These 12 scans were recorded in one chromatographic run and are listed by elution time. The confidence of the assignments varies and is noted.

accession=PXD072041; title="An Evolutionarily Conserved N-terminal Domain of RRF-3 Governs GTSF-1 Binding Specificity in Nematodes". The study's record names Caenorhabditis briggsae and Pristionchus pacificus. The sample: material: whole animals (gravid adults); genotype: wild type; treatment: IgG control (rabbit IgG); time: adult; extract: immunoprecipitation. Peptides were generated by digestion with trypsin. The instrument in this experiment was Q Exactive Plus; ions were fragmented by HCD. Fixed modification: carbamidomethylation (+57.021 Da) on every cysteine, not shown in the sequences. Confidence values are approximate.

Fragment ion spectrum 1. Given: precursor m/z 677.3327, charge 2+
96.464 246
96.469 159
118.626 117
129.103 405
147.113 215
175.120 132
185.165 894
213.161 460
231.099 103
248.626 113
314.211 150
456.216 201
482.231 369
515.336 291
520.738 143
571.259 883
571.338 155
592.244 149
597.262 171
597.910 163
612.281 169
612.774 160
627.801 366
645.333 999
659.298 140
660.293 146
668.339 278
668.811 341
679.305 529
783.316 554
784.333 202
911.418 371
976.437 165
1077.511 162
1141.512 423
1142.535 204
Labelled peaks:
y1 +K: 147.11
y4 +SM(ox)T: 482.23
y5 +D: 597.26
y7 +GE: 783.32
y8 +K: 911.42
y8²⁺: 456.22
y9²⁺ +E: 520.74
y10 +T: 1141.51
y10²⁺: 571.26
y11²⁺ +I: 627.80
b2 +VI: 213.16
b3 +T: 314.21
y1-H2O: 129.10
y10-CH4SO: 1077.51
a2: 185.17
precursor-CH4SO²⁺: 645.33
precursor-H2O²⁺: 668.34
int TE: 231.10
Candidate: VITEKGEDSM(ox)TK
Probability: 0.99
Elemental formula: C55H96N14O23S
Monoisotopic mass: 1352.6493 Da
Share of listed intensity explained: 67%
Source protein: RPN2_C domain-containing protein (WBGene00106961, A0A2A6D077)
Location: 100-111
Neutral mass: 1352.651 Da
Residues whose order the peaks leave open: G6-E7, S9-T11

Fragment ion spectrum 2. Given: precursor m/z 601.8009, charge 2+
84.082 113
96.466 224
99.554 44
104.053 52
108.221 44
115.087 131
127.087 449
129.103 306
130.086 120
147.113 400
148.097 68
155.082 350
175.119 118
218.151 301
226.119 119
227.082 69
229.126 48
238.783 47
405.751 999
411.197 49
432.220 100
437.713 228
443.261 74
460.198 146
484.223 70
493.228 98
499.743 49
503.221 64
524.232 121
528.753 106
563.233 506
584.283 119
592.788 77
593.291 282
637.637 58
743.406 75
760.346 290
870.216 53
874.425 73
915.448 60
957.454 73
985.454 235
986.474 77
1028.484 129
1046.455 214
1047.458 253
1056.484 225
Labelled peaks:
y1 +K: 147.11
y2 +A: 218.15
y4 +PQ: 443.26
y8: 743.41
y10 +GD: 915.45
b4: 460.20
b8: 760.35
b10 +PQ: 985.45
b10²⁺: 493.23
b11 +A: 1056.48
b11²⁺: 528.75
y1-H2O: 129.10
y1-NH3: 130.09
b10-H2O²⁺: 484.22
a10: 957.45
precursor-H2O²⁺: 592.79
precursor-NH3²⁺: 593.29
K-NH3 immonium: 84.08
M immonium: 104.05
Candidate: MRGDVSGGPQAK
Probability: 0.90
Elemental formula: C48H83N17O17S
Monoisotopic mass: 1201.5874 Da
Share of listed intensity explained: 39%
Source protein: Fibronectin type-III domain-containing protein (WBGene00107389, A0A8R1UDF7)
Location: 3841-3852
Neutral mass: 1201.587 Da
Residues whose order the peaks leave open: M1-R2, G3-D4, V5-G8, P9-Q10

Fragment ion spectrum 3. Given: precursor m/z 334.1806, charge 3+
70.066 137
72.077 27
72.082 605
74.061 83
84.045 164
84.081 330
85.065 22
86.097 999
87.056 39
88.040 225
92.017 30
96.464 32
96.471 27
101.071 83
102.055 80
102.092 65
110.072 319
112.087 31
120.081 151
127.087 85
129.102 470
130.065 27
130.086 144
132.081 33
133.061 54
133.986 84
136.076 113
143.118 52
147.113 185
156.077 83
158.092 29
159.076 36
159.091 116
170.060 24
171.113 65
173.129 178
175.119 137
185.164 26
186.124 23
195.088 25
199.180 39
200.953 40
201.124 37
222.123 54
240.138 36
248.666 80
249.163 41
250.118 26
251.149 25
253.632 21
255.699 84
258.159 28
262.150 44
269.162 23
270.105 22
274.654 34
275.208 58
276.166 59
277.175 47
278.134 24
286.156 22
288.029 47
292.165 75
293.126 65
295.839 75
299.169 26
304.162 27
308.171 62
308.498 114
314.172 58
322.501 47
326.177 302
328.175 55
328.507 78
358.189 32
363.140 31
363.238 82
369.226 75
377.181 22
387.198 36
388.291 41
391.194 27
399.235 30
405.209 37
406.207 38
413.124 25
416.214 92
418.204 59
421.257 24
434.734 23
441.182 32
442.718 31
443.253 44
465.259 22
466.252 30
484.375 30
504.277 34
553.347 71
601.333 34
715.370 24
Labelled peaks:
y1 +K: 147.11
y1²⁺: 74.06
y2 +K: 275.21
y3 +L: 388.29
y6²⁺ +HSL: 363.24
y7²⁺ +C: 443.25
y7³⁺: 295.84
b3 +DCH: 413.12
y1-H2O: 129.10
y1-NH3: 130.09
y7-NH3²⁺: 434.73
a1: 88.04
precursor-H2O³⁺: 328.18
precursor-NH3³⁺: 328.51
K-NH3 immonium: 84.08
L/I immonium: 86.10
H immonium: 110.07
Candidate: DCHSLLKK
Probability: 0.75
Other possibilities: something else - 0.25
Neutral mass: 999.520 Da

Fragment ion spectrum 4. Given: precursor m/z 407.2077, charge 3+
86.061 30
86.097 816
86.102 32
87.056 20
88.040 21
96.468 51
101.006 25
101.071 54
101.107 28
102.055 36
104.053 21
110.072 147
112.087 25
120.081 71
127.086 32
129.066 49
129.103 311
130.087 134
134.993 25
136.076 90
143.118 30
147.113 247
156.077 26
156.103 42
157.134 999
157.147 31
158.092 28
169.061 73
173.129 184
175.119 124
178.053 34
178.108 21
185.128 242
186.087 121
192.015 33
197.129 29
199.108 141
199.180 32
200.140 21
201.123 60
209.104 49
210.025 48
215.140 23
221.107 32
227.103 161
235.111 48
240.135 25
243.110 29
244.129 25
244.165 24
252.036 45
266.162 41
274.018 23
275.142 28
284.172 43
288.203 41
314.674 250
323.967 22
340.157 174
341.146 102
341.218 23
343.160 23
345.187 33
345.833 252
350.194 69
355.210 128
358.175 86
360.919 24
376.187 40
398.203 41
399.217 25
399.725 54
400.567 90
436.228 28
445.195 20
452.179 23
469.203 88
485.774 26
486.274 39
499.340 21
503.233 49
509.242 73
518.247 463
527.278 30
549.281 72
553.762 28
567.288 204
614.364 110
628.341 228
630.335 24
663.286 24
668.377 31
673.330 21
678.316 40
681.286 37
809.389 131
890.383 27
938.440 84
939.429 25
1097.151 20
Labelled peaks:
y1 +K: 147.11
y2 +H: 284.17
y3 +A: 355.21
y3²⁺: 178.11
y5 +PD: 567.29
y7 +NQ: 809.39
y8 +E: 938.44
y9²⁺ +P: 518.25
y9³⁺: 345.83
b2 +AI: 185.13
y1-H2O: 129.10
y1-NH3: 130.09
y2-H2O: 266.16
y5-H2O: 549.28
y5-H2O²⁺: 275.14
y6-NH3: 678.32
y9-H2O²⁺: 509.24
a2: 157.13
int PE-CO: 199.11
int AH: 209.10
int PE: 227.10
int NQ: 243.11
int PEN: 341.15
int PENQ: 469.20
int PENQPD: 681.29
L/I immonium: 86.10
N immonium: 87.06
D immonium: 88.04
Q immonium: 101.07
K immonium: 101.11
E immonium: 102.06
H immonium: 110.07
Candidate: AIPENQPDAHK
Probability: 0.95
Elemental formula: C52H82N16O18
Monoisotopic mass: 1218.5993 Da
Share of listed intensity explained: 61%
Source protein: maleylacetoacetate isomerase (WBGene00117313, A0A2A6BLZ7)
Location: 4008-4018
Neutral mass: 1218.601 Da
Residues whose order the peaks leave open: A1-I2, N5-Q6, P7-D8

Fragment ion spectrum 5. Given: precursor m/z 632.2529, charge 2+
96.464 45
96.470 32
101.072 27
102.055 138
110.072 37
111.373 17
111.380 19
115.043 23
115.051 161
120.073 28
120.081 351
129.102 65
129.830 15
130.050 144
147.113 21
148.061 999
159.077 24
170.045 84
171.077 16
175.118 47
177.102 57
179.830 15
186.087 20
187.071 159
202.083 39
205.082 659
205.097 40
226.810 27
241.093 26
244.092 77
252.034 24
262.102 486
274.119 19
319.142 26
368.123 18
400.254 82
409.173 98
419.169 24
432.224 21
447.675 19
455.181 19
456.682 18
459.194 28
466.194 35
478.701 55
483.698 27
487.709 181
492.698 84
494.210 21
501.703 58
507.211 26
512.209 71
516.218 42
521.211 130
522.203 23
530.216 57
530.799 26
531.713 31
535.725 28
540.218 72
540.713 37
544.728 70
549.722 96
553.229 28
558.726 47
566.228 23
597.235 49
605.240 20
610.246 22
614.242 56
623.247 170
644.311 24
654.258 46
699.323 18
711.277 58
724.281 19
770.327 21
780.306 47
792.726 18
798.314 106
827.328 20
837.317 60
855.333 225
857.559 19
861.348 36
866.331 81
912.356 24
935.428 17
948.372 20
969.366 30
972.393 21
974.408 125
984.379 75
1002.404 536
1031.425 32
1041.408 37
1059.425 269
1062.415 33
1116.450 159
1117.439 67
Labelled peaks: none made
Candidate: not identified
Neutral mass: 1262.491 Da

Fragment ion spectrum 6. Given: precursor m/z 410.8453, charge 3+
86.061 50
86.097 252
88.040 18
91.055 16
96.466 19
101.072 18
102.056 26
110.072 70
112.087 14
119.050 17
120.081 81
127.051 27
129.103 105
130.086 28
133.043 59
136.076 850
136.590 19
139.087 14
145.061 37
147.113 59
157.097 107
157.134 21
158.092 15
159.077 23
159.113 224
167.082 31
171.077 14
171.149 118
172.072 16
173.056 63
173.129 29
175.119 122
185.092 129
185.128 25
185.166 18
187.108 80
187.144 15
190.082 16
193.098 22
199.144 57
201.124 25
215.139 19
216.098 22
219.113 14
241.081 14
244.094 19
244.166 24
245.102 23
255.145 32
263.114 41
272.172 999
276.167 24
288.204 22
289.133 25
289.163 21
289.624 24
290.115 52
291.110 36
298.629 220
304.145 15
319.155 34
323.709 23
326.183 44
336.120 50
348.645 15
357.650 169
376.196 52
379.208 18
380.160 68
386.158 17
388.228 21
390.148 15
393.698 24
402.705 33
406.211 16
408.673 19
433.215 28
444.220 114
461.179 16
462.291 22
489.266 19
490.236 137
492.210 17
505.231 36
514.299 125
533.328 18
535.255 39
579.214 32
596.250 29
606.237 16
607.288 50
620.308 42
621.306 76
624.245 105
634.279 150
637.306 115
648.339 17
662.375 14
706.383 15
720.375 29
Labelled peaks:
y1 +R: 175.12
y2 +P: 272.17
y2²⁺: 136.59
y4 +GD: 444.22
y5 +Y: 607.29
y5²⁺: 304.15
b2 +CK: 289.13
b4 +DG: 461.18
b5 +Y: 624.25
y1-NH3: 158.09
y2-NH3: 255.15
b5-H2O: 606.24
a1: 133.04
a5: 596.25
int DGY: 336.12
D immonium: 88.04
R-NH3 immonium: 112.09
Y immonium: 136.08
Candidate: CKDGYYGDPR
Probability: 0.98
Elemental formula: C52H75N15O18S
Monoisotopic mass: 1229.5135 Da
Share of listed intensity explained: 39%
Source protein: Lam-1 (WBGene00098403, A0A2A6CB13)
Location: 839-848
Neutral mass: 1229.514 Da
Residues whose order the peaks leave open: C1-K2, D3-G4, G7-D8

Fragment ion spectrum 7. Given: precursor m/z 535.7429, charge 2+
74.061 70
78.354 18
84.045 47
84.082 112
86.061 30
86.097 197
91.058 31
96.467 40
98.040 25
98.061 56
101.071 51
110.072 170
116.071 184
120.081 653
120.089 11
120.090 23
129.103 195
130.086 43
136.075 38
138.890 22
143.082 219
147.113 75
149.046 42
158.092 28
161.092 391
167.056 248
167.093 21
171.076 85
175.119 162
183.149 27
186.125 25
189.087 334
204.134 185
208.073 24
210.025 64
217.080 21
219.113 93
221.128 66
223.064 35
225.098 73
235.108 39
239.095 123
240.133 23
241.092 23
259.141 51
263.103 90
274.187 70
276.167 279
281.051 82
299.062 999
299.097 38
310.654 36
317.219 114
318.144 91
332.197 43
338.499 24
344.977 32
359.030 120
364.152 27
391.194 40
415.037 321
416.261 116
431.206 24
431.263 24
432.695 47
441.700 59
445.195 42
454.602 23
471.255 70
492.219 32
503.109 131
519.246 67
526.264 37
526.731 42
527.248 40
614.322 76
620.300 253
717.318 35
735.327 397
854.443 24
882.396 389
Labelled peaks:
y1 +R: 175.12
y2 +T: 276.17
y3 +D: 391.19
y5 +TQ: 620.30
y5²⁺: 310.65
y6 +D: 735.33
y7 +F: 882.40
y7²⁺: 441.70
b2 +ST: 189.09
y1-NH3: 158.09
y2-NH3: 259.14
y6-H2O: 717.32
y7-H2O²⁺: 432.70
b2-H2O: 171.08
b3-H2O: 318.14
a2: 161.09
precursor-H2O²⁺: 526.73
int TFD: 364.15
T immonium: 74.06
Q-NH3 immonium: 84.05
Q immonium: 101.07
F immonium: 120.08
Candidate: STFDTQDTR
Probability: 0.99
Elemental formula: C43H67N13O19
Monoisotopic mass: 1069.4676 Da
Share of listed intensity explained: 40%
Source protein: Dynein heavy chain, cytoplasmic (WBGene00100756, A0A2A6BMW6)
Location: 1061-1069
Neutral mass: 1069.471 Da
Residues whose order the peaks leave open: S1-T2, T5-Q6

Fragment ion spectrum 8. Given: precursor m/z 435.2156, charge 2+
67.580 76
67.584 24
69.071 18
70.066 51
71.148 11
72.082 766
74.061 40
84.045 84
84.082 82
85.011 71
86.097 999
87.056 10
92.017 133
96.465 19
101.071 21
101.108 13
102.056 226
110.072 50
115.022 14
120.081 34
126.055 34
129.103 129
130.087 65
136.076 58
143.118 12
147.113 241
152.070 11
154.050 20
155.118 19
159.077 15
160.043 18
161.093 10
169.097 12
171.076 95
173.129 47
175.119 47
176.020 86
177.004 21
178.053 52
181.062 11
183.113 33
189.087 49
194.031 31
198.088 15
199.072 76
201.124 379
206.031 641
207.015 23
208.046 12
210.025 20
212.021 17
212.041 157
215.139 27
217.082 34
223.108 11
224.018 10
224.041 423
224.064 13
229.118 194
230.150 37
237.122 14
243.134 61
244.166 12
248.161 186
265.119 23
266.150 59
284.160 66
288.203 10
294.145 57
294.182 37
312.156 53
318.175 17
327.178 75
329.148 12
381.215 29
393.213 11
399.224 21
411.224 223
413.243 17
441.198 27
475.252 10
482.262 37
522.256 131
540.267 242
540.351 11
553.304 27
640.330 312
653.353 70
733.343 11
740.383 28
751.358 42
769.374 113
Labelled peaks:
y1 +K: 147.11
y2 +T: 248.16
y3 +Y: 411.22
y4 +E: 540.27
y5 +I: 653.35
y5²⁺: 327.18
y6 +S: 740.38
b2 +ES: 217.08
y1-H2O: 129.10
y1-NH3: 130.09
y2-H2O: 230.15
y3-H2O: 393.21
y4-H2O: 522.26
y5-H2O²⁺: 318.18
b2-H2O: 199.07
b3-H2O: 312.16
b4-H2O: 441.20
a1: 102.06
a2: 189.09
T immonium: 74.06
E-H2O immonium: 84.05
K-NH3 immonium: 84.08
L/I immonium: 86.10
K immonium: 101.11
Y immonium: 136.08
Candidate: ESIEYTK
Probability: 0.98
Elemental formula: C38H60N8O15
Monoisotopic mass: 868.4178 Da
Share of listed intensity explained: 40%
Source protein: Glutamyl-tRNA synthetase (WBGene00281812, A0A2A6BUB6)
Location: 651-657
Neutral mass: 868.417 Da
Residues whose order the peaks leave open: none

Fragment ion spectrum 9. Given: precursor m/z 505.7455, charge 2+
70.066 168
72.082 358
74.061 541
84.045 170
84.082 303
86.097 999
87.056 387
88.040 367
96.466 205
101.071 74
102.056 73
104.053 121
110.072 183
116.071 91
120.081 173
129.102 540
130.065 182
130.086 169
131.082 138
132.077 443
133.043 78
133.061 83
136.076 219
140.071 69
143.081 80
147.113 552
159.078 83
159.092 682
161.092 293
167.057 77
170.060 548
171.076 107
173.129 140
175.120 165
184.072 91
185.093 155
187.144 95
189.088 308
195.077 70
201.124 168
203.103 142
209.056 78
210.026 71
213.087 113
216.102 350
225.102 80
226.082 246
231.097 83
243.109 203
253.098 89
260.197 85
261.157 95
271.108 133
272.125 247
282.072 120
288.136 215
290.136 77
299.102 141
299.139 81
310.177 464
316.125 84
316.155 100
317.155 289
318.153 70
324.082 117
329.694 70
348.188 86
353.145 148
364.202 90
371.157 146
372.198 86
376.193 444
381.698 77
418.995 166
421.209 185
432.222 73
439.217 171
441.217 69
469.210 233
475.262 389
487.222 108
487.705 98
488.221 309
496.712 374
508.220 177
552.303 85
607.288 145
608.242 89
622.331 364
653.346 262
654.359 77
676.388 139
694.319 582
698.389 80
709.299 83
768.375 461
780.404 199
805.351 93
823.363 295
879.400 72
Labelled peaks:
y1 +K: 147.11
y2 +Y: 310.18
y3 +E: 439.22
y4 +I: 552.30
y5 +T: 653.35
y6 +D: 768.38
b2 +NQ: 243.11
y1-H2O: 129.10
y1-NH3: 130.09
y3-H2O: 421.21
y7-NH3: 879.40
b2-H2O: 225.10
b2-NH3: 226.08
a1: 87.06
T immonium: 74.06
E-H2O immonium: 84.05
K-NH3 immonium: 84.08
L/I immonium: 86.10
D immonium: 88.04
Q immonium: 101.07
E immonium: 102.06
Y immonium: 136.08
Candidate: NQDTIEYK
Probability: 0.98
Elemental formula: C43H67N11O17
Monoisotopic mass: 1009.4716 Da
Share of listed intensity explained: 33%
Source protein: FERM domain containing protein (WBGene00099205, A0A2A6BVE8)
Location: 76-83
Neutral mass: 1009.476 Da
Residues whose order the peaks leave open: N1-Q2

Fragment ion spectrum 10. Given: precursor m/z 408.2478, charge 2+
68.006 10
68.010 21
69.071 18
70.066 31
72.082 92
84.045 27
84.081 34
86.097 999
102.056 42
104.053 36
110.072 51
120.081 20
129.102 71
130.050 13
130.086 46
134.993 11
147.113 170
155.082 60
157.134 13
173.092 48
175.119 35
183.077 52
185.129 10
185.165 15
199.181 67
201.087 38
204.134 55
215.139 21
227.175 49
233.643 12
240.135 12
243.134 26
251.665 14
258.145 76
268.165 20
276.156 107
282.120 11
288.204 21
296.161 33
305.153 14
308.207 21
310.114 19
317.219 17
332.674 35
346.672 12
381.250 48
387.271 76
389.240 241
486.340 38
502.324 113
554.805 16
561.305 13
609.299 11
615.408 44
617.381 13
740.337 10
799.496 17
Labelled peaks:
y1 +K: 147.11
y2 +E: 276.16
y3 +I: 389.24
y4 +I: 502.32
y4²⁺: 251.67
y5 +L: 615.41
y5²⁺: 308.21
b2 +EA: 201.09
y1-H2O: 129.10
y1-NH3: 130.09
y2-H2O: 258.15
b2-H2O: 183.08
b3-H2O: 296.16
a1: 102.06
a2: 173.09
int AL-CO: 157.13
int AL: 185.13
int LI-CO: 199.18
int IE-CO: 215.14
int LI: 227.18
int IE: 243.13
E-H2O immonium: 84.05
K-NH3 immonium: 84.08
L/I immonium: 86.10
Candidate: EALIIEK
Probability: 0.85
Other possibilities: something else - 0.15
Elemental formula: C37H66N8O12
Monoisotopic mass: 814.4800 Da
Share of listed intensity explained: 73%
Neutral mass: 814.481 Da
Residues whose order the peaks leave open: E1-A2

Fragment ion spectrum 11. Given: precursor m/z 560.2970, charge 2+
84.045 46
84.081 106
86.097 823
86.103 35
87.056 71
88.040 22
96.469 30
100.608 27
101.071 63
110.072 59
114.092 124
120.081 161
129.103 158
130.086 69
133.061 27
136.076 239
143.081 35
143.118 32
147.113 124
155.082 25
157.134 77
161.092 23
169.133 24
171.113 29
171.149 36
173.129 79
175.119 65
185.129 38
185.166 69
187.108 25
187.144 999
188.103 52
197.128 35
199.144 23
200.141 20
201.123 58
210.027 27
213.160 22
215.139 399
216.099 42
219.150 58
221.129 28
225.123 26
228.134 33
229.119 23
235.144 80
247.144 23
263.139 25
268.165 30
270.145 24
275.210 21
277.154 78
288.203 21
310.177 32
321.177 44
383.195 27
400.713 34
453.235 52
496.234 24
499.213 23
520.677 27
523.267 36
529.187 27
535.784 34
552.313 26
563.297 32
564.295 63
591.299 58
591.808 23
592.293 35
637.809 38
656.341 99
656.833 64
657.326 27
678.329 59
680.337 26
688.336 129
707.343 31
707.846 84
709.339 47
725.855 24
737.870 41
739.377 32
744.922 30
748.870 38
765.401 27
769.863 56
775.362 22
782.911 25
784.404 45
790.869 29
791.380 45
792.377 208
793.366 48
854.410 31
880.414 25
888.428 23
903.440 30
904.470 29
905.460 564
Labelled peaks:
y1 +K: 147.11
y3 +SS: 321.18
y5 +EL: 563.30
y6 +D: 678.33
y7 +N: 792.38
y8 +L: 905.46
y8²⁺: 453.24
b2 +TI: 215.14
y1-H2O: 129.10
y1-NH3: 130.09
y8-NH3: 888.43
b2-H2O: 197.13
a2: 187.14
int LS-CO: 173.13
int LN-CO: 200.14
int LS: 201.12
int LN: 228.13
E-H2O immonium: 84.05
K-NH3 immonium: 84.08
L/I immonium: 86.10
N immonium: 87.06
D immonium: 88.04
Candidate: TILNDELSSK
Probability: 0.75
Other possibilities: something else - 0.25
Neutral mass: 1118.579 Da

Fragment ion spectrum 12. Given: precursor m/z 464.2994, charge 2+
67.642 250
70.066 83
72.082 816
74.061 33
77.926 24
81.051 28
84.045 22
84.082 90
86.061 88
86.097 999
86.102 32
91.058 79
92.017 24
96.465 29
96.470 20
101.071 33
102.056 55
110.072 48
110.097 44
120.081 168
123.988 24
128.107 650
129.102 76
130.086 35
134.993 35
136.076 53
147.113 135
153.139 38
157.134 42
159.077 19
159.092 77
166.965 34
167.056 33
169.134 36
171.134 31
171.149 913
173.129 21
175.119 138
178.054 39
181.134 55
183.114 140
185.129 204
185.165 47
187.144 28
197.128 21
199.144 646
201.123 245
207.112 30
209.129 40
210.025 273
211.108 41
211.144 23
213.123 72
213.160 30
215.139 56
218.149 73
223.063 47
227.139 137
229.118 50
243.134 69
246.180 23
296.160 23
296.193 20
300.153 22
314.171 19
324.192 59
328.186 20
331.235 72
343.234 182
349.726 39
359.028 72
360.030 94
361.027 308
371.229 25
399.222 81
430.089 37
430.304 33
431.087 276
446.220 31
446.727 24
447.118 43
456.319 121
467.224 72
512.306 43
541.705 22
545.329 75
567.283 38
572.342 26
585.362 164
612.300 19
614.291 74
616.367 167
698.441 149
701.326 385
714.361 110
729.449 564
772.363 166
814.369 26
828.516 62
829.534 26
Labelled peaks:
y1 +K: 147.11
y2 +A: 218.15
y3 +I: 331.24
y4 +V: 430.30
y5 +D: 545.33
y6 +A: 616.37
y7 +L: 729.45
y8 +V: 828.52
b2 +VV: 199.14
y1-H2O: 129.10
y1-NH3: 130.09
y2-NH3: 201.12
b2-H2O: 181.13
a2: 171.15
int LA-CO: 157.13
int LA: 185.13
int VL-CO: 185.17
int VL: 213.16
int LAD: 300.15
int DVI: 328.19
int VLAD: 399.22
V immonium: 72.08
K-NH3 immonium: 84.08
L/I immonium: 86.10
Candidate: VVLADVIAK
Probability: 0.99
Elemental formula: C43H78N10O12
Monoisotopic mass: 926.5801 Da
Share of listed intensity explained: 48%
Neutral mass: 926.584 Da
Residues whose order the peaks leave open: none